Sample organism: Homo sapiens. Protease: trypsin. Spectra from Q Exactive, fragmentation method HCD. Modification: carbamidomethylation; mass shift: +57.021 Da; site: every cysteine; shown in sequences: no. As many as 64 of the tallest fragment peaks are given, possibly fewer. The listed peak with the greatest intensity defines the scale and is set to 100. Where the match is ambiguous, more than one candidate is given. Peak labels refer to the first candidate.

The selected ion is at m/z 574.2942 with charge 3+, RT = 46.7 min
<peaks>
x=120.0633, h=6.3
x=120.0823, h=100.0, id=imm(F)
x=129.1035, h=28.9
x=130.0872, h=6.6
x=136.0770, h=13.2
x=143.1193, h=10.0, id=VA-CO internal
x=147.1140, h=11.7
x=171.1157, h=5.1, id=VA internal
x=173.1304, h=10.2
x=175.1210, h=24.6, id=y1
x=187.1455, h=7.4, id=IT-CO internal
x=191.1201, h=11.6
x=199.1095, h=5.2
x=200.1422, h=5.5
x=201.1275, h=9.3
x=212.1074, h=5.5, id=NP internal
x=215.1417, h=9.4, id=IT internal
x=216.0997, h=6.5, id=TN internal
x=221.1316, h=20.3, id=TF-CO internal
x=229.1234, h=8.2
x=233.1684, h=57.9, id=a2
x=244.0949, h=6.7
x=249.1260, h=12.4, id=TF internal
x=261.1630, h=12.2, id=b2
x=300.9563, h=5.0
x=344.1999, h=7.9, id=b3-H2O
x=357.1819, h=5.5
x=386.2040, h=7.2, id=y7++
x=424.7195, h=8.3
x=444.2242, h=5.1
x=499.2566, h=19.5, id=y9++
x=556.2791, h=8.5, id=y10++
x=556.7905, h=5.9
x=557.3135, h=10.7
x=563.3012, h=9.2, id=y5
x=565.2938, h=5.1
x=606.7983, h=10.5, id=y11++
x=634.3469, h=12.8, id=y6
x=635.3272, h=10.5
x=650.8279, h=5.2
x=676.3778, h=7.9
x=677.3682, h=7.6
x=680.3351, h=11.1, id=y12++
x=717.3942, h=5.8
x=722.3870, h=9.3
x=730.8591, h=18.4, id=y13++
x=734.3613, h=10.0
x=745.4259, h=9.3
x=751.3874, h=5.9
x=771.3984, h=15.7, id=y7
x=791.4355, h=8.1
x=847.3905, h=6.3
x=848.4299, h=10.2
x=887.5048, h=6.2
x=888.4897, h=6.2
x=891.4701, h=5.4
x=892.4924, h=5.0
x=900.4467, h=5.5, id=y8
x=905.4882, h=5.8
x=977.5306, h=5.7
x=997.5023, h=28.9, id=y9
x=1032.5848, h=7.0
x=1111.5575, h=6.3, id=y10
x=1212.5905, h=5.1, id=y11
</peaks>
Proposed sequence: FITFTNPEHASVAMR
Estimated probability: 99%
Modified residues: none
Formula: C77H117N21O22S
Monoisotopic mass: 1719.8403 Da
Mass error: +11.9 ppm
Explained intensity: 59%
Bonds covered: 10 of 14
Termini: one end was not made by the enzyme
Order taken from the database: F1-I2, S11-M14